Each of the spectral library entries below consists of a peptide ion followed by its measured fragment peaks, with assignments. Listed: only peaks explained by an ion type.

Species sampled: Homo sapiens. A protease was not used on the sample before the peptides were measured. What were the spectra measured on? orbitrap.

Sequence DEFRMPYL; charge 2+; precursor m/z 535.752
```text
• 939.400 — 111 (b7);
• 911.408 — 462 (a7);
• 826.427 — 317 (y6);
• 679.359 — 56 (y5);
• 679.286 — 473 (b5);
• 651.292 — 424 (a5);
• 548.246 — 999 (b4);
• 531.219 — 34 (b4-NH3);
• 530.235 — 49 (b4-H2O);
• 520.250 — 36 (a4);
• 435.217 — 31 (internal FRM);
• 433.220 — 38 (internal EFR);
• 415.209 — 25 (internal EFR-H2O);
• 392.218 — 55 (y3);
• 295.165 — 68 (y2);
• 245.077 — 134 (b2);
• 217.082 — 286 (a2);
• 136.076 — 491 (Y immonium);
• 132.102 — 283 (y1);
• 120.081 — 373 (F immonium);
• 112.087 — 45 (R-NH3 immonium)
```
Conf.: 0.99

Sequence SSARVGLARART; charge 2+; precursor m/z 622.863
```text
• 1244.718 — 728 (precursor);
• 1125.660 — 999 (b11);
• 1108.633 — 180 (b11-NH3);
• 1053.627 — 63 (y10-NH3);
• 969.559 — 43 (b10);
• 952.533 — 42 (b10-NH3);
• 898.525 — 75 (b9);
• 881.496 — 35 (b9-NH3);
• 843.517 — 25 (y8);
• 826.488 — 44 (y8-NH3);
• 742.419 — 18 (b8);
• 727.421 — 76 (y7-NH3);
• 671.382 — 20 (b7);
• 613.858 — 113 (precursor-H2O++);
• 554.328 — 26 (b11-H2O++);
• 402.210 — 54 (b4);
• 385.183 — 32 (b4-NH3);
• 228.098 — 30 (b3-H2O);
• 175.071 — 28 (b2);
• 157.061 — 14 (b2-H2O);
• 147.076 — 20 (a2);
• 112.087 — 29 (R-NH3 immonium)
```
Conf.: 0.99

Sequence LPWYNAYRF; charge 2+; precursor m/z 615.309
```text
• 1116.525 — 186 (y8);
• 1019.473 — 976 (y7);
• 1002.446 — 70 (y7-NH3);
• 833.394 — 999 (y6);
• 816.366 — 17 (y6-NH3);
• 670.331 — 356 (y5);
• 653.305 — 43 (y5-NH3);
• 558.767 — 20 (y8++);
• 556.288 — 85 (y4);
• 535.232 — 13 (internal WYNA);
• 485.251 — 36 (y3);
• 468.225 — 40 (y3-NH3);
• 464.193 — 27 (internal WYN);
• 447.203 — 17 (internal PWY);
• 350.151 — 25 (internal WY);
• 349.152 — 49 (internal YNA);
• 322.187 — 50 (y2);
• 305.161 — 37 (y2-NH3);
• 284.140 — 213 (internal PW);
• 278.114 — 38 (internal YN);
• 256.145 — 253 (internal PW-CO);
• 235.108 — 30 (internal AY);
• 211.144 — 97 (b2);
• 183.149 — 169 (a2);
• 166.086 — 69 (y1);
• 159.092 — 283 (W immonium);
• 136.076 — 282 (Y immonium);
• 120.081 — 406 (F immonium)
```
Conf.: 0.99

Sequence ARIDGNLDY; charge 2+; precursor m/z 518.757
```text
• 855.432 — 395 (b8);
• 740.404 — 145 (b7);
• 712.409 — 488 (a7);
• 627.320 — 999 (b6);
• 599.326 — 117 (a6);
• 513.279 — 78 (b5);
• 456.257 — 182 (b4);
• 297.108 — 92 (y2);
• 228.145 — 97 (b2);
• 211.119 — 78 (b2-NH3);
• 182.081 — 407 (y1);
• 136.076 — 680 (Y immonium)
```
Conf.: 0.99